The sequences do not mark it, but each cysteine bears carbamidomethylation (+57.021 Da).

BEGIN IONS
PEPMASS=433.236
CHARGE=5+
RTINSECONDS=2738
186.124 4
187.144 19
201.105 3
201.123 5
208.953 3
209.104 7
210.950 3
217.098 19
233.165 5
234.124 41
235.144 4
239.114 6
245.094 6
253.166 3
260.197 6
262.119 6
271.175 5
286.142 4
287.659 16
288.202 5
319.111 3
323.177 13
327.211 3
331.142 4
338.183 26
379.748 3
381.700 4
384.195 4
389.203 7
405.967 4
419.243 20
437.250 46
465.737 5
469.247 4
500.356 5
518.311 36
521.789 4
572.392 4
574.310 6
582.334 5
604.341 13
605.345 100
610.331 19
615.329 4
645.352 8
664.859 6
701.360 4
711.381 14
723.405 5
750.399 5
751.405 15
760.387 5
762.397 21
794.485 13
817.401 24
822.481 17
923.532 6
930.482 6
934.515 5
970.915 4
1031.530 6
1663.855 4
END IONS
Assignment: ATGLRPGELVHTLGDAHVYR - high, 90%
Formula: C95H152N30O28; Theoretical neutral mass: 2161.1392 Da; Share of listed intensity explained: 27%; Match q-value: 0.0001; Source protein: Bifunctional dihydrofolate reductase-thymidylate synthase (LMXM_06_0860, E9AKW4); Protein's organism: Leishmania mexicana; Precursor neutral mass: 2161.144 Da; Stretches of unproven order: A1-R5, P6-H11, G14-D15, Y19-R20
What each peak is: [(286.142, "internal LGD"), (287.659, "y4^2"), (323.177, "y5^2"), (338.183, "y2"), (419.243, "y3-H2O"), (437.250, "y3"), (574.310, "y4"), (645.352, "y5"), (750.399, "b15-H2O^2"), (817.401, "y7"), (930.482, "y8"), (1031.530, "y9"), (1663.855, "y15")]

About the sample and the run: Sample: Leishmania mexicana MHOM/GT/2001/U1103. Digestion was done with trypsin. Instrument and fragmentation method: Q Exactive, HCD.